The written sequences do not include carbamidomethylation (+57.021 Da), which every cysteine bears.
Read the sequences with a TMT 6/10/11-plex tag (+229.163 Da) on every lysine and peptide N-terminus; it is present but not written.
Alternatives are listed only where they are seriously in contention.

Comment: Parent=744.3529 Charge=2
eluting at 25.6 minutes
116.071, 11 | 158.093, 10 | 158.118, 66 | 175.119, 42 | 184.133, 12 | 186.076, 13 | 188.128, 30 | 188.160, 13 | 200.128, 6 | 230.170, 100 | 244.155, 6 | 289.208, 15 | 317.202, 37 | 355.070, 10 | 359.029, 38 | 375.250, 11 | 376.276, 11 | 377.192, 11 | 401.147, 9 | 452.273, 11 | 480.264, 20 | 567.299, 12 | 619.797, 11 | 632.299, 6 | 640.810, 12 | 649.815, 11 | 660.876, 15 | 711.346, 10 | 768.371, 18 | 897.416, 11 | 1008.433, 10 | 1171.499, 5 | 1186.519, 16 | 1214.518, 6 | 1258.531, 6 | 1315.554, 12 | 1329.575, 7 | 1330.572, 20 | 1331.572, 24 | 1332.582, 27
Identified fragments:
- y1, 175.119
- y10, 1008.433
- y11, 1171.499
- b1, 317.202
- b2, 480.264
- b3, 567.299
- b5, 711.346
- b6, 768.371
- b7, 897.416
- b10, 1214.518
- y1-NH3, 158.093
- a1, 289.208
- a2, 452.273
- a10, 1186.519
- whole tag, 230.170
Candidates, best first: {"SYSSGGED(-h2o)GYVR": 0.85}
Modifications: dehydration on D8 | Molecular formula: C61[13C]4H95N16[15N]O23 | Calculated monoisotopic mass: 1486.6891 Da | Mass error: +1.4 ppm | Explained intensity: 45% | Backbone bonds with an ion: 8 of 11 | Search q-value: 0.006 | Protein match: Eukaryotic translation initiation factor 3 subunit I (Eif3i, Q9QZD9) | Position in protein: 299-310 | Protein's organism: Mus musculus | Neutral mass: 1486.691 Da | Order not fixed by the main ion series: S4-G5, D8-Y10

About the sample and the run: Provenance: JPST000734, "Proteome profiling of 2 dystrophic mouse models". This one is from Mus musculus. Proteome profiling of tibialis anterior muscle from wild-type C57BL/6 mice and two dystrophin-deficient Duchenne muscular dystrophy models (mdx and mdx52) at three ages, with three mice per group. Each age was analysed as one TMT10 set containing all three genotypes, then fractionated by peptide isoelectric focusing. The sample: strain: C57BL/6 background; material: tibialis anterior muscle; health: mixed: healthy and Duchenne muscular dystrophy models; time: 16 weeks of age; multiplexed genotypes: wild type, mdx, mdx52 (3 mice each); fraction: IEF fraction 37. Protein digestion was performed with trypsin. Data were collected with HCD fragmentation on Q Exactive.